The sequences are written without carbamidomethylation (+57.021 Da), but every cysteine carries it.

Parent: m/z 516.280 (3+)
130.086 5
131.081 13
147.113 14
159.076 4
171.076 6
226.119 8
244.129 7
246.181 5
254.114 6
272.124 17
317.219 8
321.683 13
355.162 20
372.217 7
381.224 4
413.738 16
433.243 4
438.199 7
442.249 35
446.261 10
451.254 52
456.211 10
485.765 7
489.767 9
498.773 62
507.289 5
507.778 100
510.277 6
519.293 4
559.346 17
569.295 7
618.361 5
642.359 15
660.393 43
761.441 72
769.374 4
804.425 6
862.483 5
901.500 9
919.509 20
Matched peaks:
| m/z | ion |
|---|---|
| 321.683 | y_5^2 |
| 510.277 | precursor-H2O^3 |
| 519.293 | b_5 |
| 618.361 | b_6 |
| 642.359 | y_5 |
| 804.425 | b_8 |
Sequence: KGFSVVADTPELQR
ID confidence: likely
Alternative assignments: none found
Neutral mass: 1545.818 Da

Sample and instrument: Sample organism: Mus musculus. Recorded for this sample: strain: immortalized bone-marrow-derived macrophages (iBMDM); material: cells; genotype: wild type; treatment: Pam3CSK4 priming then transfected Kdo2-lipid A (double stimulation); time: 6 h priming then 24 h transfection. Protease: trypsin. Tandem mass spectra were obtained on LTQ Orbitrap Elite by means of HCD fragmentation.